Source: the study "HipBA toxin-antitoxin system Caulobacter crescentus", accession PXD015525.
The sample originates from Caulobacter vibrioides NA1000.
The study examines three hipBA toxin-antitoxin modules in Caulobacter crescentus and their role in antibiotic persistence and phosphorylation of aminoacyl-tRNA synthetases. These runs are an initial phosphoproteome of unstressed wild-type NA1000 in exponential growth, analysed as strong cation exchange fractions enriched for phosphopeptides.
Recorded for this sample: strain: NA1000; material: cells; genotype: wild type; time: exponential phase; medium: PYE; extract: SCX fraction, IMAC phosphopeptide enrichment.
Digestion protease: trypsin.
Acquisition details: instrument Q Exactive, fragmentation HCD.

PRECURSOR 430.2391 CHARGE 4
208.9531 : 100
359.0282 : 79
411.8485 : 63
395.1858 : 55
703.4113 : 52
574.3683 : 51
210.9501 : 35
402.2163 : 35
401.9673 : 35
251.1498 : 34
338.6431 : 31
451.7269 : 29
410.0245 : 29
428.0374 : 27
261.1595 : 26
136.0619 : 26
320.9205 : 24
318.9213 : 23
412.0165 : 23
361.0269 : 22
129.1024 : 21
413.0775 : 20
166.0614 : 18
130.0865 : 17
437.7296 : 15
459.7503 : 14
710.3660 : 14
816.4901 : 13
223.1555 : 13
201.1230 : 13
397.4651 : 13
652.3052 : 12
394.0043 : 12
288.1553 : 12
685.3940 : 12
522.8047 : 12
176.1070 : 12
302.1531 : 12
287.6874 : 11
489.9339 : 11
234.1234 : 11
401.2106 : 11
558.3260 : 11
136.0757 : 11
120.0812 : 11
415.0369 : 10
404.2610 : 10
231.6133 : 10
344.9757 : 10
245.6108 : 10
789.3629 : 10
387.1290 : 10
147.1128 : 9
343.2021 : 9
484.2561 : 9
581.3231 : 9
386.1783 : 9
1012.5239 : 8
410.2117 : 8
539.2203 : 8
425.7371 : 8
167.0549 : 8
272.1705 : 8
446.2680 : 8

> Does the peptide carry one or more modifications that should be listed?
No, nothing to report.

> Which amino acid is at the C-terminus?
Residue: lysine (K).

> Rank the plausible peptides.
LHSQHADLLEGIRTK
Match confidence: 99%

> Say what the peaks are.
y1: 147.1128
y3: 404.2610
y5: 574.3683
y5^2+: 287.6874
y6: 703.4113
y7: 816.4901
y9^2+: 522.8047
y10^2+: 558.3260
y13^3+: 489.9339
y14^4+: 401.9673
b2: 251.1498
b5^2+: 302.1531
b7: 789.3629
b7^2+: 395.1858
b8^2+: 451.7269
y1-H2O: 129.1024
y1-NH3: 130.0865
y6-H2O: 685.3940
y6-H2O^2+: 343.2021
b7-H2O^2+: 386.1783
a2: 223.1555
parent-H2O^4+: 425.7371
y14^4+ iso1: 402.2163